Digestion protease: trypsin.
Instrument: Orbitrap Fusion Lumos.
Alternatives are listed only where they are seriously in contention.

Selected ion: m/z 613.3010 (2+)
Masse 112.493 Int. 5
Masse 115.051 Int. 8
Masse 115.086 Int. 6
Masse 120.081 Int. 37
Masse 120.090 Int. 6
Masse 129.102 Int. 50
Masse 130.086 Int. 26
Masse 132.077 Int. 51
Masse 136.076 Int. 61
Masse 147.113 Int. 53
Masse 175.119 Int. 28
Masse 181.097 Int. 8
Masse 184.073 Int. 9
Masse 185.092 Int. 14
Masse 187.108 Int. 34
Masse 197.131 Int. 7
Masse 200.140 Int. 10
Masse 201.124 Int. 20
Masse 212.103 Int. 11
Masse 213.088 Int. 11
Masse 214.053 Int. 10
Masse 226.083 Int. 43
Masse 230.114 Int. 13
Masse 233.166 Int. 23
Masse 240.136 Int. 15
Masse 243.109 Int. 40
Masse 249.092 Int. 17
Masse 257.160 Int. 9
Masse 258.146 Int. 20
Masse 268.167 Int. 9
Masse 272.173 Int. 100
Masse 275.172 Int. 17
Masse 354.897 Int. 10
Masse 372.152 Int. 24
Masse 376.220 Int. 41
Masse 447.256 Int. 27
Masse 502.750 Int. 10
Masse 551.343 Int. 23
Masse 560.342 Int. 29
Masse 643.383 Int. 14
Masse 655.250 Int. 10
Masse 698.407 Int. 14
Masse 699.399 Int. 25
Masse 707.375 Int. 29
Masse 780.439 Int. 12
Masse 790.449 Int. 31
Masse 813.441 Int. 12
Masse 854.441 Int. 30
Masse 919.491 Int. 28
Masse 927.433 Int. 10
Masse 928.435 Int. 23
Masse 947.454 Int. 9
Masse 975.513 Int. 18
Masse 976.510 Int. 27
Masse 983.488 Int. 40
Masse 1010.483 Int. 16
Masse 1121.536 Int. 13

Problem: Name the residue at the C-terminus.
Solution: Lysine (K)

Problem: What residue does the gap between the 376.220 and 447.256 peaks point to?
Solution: The residue matching the gap of 71.036 is alanine (A), residue mass 71.037.

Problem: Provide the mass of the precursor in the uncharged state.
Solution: 1224.587 Da, which is the difference m/z − 1.00728 multiplied by 2.

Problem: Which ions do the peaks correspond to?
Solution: imm(F) = 120.081; y1-H2O = 129.102; y1-NH3 = 130.086; y1 = 147.113; b2-NH3 = 226.083; b2 = 243.109; y2-H2O = 257.160; y2-NH3 = 258.146; y2 = 275.172; b3 = 372.152; y3 = 376.220; y4 = 447.256; y5 = 560.342; y6 = 707.375; y7-CH4SO = 790.449; y7 = 854.441; y8-CH4SO = 919.491; y8 = 983.488

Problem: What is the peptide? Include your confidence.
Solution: NQEFM[+15.9949]LATQK (99%)

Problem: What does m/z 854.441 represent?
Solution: Ion: y7. m/z: 854.441. Corresponds to the last 7 residues (FMLATQK), charge 1+.

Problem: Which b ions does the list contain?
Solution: b2 and b3.